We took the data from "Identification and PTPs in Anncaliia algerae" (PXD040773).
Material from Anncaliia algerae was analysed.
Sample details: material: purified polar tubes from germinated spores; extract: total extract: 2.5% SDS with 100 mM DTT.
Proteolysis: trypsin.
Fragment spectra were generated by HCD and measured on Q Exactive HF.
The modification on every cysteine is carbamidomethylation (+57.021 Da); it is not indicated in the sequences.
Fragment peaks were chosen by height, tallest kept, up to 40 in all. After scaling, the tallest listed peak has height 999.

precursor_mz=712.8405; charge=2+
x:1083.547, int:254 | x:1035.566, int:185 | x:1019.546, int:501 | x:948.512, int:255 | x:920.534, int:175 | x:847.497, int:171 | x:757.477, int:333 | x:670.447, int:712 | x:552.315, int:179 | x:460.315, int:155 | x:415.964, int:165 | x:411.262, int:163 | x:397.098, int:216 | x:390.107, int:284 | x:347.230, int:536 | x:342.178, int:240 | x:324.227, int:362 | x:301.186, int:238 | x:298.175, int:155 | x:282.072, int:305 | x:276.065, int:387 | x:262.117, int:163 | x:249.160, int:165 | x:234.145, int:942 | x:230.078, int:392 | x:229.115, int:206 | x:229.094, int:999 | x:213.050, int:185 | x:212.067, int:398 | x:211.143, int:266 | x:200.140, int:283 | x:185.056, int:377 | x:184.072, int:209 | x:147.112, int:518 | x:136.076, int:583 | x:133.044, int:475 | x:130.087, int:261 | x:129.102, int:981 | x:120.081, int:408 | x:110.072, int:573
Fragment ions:
147.112,y1
234.145,y2
347.230,y3
460.315,y4
670.447,y6
757.477,y7
920.534,y8
1035.566,y9
230.078,b2
390.107,b3
129.102,y1-H2O
130.087,y1-NH3
212.067,b2-H2O
213.050,b2-NH3
298.175,int SPL
324.227,int PLL
411.262,int SPLL
133.044,immonium C(cam)
136.076,immonium Y
Best hit: DNCDYSPLLISK
Confidence: very strong
Other possibilities: none
Modified residues: only the fixed ones; Calculated monoisotopic mass: 1423.6653 Da; Mass error: +0.8 ppm; Bonds covered: 9 of 11; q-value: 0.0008; From protein: Pyruvate kinase (H312_00888, A0A059F3D0); Residues: 205-216; Stretches of unproven order: D1-N2, P7-L8